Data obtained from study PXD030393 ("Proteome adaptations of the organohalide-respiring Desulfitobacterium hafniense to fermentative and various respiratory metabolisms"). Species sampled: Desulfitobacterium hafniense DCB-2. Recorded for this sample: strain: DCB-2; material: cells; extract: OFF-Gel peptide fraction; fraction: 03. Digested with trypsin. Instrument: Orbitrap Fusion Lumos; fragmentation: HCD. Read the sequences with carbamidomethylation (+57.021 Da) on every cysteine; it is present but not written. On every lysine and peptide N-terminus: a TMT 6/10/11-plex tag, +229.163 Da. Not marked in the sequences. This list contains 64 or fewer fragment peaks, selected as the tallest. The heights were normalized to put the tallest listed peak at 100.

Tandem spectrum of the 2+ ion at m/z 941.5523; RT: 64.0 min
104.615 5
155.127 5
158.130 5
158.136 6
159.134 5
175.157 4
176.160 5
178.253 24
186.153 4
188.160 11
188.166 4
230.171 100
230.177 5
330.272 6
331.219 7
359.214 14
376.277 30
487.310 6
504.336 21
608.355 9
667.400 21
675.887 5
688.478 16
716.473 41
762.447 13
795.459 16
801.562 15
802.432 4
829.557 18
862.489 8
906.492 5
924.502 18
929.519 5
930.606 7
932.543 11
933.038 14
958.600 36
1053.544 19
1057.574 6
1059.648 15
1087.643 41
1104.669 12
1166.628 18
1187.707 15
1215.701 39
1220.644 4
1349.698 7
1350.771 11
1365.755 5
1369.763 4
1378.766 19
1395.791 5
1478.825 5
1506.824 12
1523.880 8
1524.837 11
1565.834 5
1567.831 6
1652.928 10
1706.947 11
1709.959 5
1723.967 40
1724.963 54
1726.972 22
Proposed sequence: EKIEEQYQK
Match probability: 0.99
Close rivals: none found
Chemical formula: C76[13C]12H143N16[15N]3O25
Precursor mass error: +4.5 ppm
Matched intensity: 66%
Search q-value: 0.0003
From protein: DNA gyrase subunit A (gyrA, B8FXX1)
Protein's organism: Desulfitobacterium hafniense
Order not fixed by the main ion series: none
Peak labels: tag ion (230.17) | a1 (331.22) | b1 (359.21) | y1 (376.28) | y2-NH3 (487.31) | y2 (504.34) | b6 2+ (608.36) | y3 (667.40) | a2 (688.48) | b2 (716.47) | y8 2+ (762.45) | y4 (795.46) | a3 (801.56) | b3 (829.56) | y5-H2O (906.49) | y5 (924.50) | a4 (930.61) | precursor-H2O 2+ (932.54) | precursor-NH3 2+ (933.04) | b4 (958.60) | y6 (1053.54) | a5 (1059.65) | b5 (1087.64) | y7 (1166.63) | a6 (1187.71) | b6 (1215.70) | a7 (1350.77) | b7 (1378.77) | a8 (1478.83) | b8 (1506.82) | y8 (1523.88)